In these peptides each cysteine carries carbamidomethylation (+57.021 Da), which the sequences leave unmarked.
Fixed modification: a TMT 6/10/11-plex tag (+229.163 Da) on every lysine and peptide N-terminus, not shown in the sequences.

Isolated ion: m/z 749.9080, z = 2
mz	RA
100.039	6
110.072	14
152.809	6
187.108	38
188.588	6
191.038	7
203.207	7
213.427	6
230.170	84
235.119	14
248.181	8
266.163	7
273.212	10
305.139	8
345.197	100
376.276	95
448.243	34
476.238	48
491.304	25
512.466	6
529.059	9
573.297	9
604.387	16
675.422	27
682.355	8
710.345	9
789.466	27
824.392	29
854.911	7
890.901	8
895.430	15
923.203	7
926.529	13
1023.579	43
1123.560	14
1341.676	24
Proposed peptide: DMPHNALDK
Confidence: firm, 99%
PTMs: only the fixed ones
Formula: C59[13C]8H109N15[15N]2O19S
Calculated mass: 1497.8015 Da
Mass error: -0.1 ppm
Explained intensity: 76%
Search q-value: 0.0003
Protein match: Protein-tyrosine kinase 2-beta (PTK2B, Q14289)
Protein's organism: Homo sapiens
Peak annotations:
345.197,b1
376.276,y1
230.170,intact tag
476.238,b2
1023.579,y7
448.243,a2
824.392,b5
789.466,y5
675.422,y4
491.304,y2
604.387,y3
895.430,b6
235.119,PH internal
110.072,Imm-H
926.529,y6
710.345,b4
682.355,a4

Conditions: Material from Homo sapiens was analysed. Recorded for this sample: material: lysate mix of HEK293, K-562, HepG2 cells and placenta; method: kinobeads pull-down, TMT labelled. The digest was prepared with trypsin.